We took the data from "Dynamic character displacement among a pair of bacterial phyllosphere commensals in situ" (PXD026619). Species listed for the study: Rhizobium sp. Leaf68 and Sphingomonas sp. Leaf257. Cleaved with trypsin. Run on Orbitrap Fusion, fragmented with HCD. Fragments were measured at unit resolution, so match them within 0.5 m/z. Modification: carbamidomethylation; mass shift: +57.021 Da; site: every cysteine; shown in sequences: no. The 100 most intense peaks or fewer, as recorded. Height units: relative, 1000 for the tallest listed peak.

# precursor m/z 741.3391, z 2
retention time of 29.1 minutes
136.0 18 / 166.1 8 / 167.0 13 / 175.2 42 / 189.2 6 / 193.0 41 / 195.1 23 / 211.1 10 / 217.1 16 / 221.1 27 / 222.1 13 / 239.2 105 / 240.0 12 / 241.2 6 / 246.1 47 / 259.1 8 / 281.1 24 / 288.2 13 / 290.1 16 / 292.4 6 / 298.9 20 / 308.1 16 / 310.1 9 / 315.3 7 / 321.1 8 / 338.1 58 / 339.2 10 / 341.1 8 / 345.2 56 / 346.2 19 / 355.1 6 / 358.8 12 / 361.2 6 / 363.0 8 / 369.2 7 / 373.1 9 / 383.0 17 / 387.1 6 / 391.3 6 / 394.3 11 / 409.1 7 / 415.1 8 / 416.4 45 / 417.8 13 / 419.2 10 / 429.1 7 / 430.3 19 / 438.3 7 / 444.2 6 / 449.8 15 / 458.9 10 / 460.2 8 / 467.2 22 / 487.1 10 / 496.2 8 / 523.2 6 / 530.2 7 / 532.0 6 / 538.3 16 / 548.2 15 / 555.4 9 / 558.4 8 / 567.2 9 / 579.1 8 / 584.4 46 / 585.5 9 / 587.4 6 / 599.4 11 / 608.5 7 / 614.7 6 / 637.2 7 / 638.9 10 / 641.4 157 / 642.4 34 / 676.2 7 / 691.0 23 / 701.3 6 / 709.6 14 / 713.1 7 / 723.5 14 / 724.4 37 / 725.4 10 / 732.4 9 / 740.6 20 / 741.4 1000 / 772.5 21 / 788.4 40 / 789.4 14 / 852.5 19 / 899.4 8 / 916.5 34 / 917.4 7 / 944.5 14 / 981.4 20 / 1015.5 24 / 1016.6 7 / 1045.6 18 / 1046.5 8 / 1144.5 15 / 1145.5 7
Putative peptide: GYSEEQM(ox)GPAAGIR, 99%
Formula: C61H96N18O23S; Calculated monoisotopic mass: 1480.6616 Da; Share of listed intensity explained: 26%; Cleavages seen: 11 of 13; Observed mass: 1480.664 Da; Order not shown by the fragments: G1-Y2, P9-A10
Matched peaks: [(175.2, "y1"), (288.2, "y2"), (345.2, "y3"), (416.4, "y4"), (584.4, "y6"), (641.4, "y7"), (788.4, "y8"), (916.5, "y9"), (1045.6, "y10"), (523.2, "y10^2"), (221.1, "b2"), (308.1, "b3"), (899.4, "y9-NH3"), (290.1, "b3-H2O"), (419.2, "b4-H2O"), (548.2, "b5-H2O"), (676.2, "b6-H2O"), (193.0, "a2"), (409.1, "a4"), (538.3, "a5"), (732.4, "precursor-H2O^2"), (136.0, "Y immonium"), (585.5, "y6 M+1"), (642.4, "y7 M+1"), (789.4, "y8 M+1"), (917.4, "y9 M+1"), (1046.5, "y10 M+1")]